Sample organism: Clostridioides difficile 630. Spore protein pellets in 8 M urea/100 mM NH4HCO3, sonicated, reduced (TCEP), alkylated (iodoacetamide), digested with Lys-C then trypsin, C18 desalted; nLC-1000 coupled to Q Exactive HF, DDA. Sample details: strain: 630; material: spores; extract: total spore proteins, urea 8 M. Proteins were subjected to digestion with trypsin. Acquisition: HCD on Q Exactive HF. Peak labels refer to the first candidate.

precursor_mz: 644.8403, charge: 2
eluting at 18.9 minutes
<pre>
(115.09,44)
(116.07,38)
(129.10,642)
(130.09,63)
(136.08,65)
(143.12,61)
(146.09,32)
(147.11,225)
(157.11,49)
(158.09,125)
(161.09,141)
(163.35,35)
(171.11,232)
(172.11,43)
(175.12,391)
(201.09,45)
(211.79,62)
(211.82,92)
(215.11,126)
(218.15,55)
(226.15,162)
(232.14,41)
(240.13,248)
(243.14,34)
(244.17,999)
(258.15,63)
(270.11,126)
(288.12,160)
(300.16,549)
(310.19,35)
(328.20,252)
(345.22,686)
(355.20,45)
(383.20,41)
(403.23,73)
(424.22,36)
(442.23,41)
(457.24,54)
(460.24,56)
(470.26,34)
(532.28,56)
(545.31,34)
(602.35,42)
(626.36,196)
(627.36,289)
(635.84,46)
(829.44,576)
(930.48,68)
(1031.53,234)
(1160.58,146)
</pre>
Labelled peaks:
| m/z | ion |
|---|---|
| 147.11 | y1 +K |
| 218.15 | y2 +A |
| 403.23 | y4 +GQ |
| 532.28 | y5 +E |
| 829.44 | y8 +PSI |
| 930.48 | y9 +T |
| 1031.53 | y10 +T |
| 1160.58 | y11 +E |
| 258.15 | b2 +KE |
| 460.24 | b4 +TT |
| 129.10 | y1-H2O |
| 130.09 | y1-NH3 |
| 328.20 | y3-H2O |
| 627.36 | y6-H2O |
| 457.24 | y9-NH3(2+) |
| 240.13 | b2-H2O |
| 442.23 | b4-H2O |
| 635.84 | parent-H2O(2+) |
| 300.16 | int. TTP |
Hits: {"KETTPSIEGQAK": "99%"}
Precursor error: -0.8 ppm | Cleavages seen: 8 of 11 | From protein: UDP-N-acetylglucosamine--N-acetylmuramyl-(pentapeptide) pyrophosphoryl-undecaprenol N-acetylglucosamine transferase (murG, Q182Y6) | Location: 391-402 | Observed mass: 1287.666 Da | Residues the ladder does not order: P5-I7, G9-Q10